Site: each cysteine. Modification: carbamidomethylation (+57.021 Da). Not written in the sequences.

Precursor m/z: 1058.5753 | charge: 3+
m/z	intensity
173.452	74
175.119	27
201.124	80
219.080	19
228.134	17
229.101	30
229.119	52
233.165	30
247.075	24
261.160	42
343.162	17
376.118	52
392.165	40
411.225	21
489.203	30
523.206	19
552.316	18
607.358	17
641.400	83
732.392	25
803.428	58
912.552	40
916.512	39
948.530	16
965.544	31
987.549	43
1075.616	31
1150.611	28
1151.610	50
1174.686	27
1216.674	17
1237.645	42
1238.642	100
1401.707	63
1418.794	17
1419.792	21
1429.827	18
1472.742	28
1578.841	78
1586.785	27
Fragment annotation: [(175.119, "y1"), (948.530, "y8"), (965.544, "b9-H2O"), (1418.794, "y13"), (1419.792, "y13 isotope")]
Candidate sequences:
- KDLGYPPLVTPLSQM[Oxidation]VGTQAIFNILTGQR (prob. 60%)
- something unlisted (prob. 40%)

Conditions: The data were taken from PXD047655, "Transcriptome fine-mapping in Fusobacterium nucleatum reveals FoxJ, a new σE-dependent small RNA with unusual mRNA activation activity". Sample species: Fusobacterium nucleatum subsp. nucleatum ATCC 23726. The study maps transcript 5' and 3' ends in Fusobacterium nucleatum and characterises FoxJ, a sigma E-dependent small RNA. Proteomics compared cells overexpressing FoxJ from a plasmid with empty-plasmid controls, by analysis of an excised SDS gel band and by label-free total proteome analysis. Sample conditions: strain: ATCC 23726; material: cells; genome: NZ_CP028109.1. The protein sample was treated with trypsin for digestion. Acquired on Orbitrap Fusion with HCD.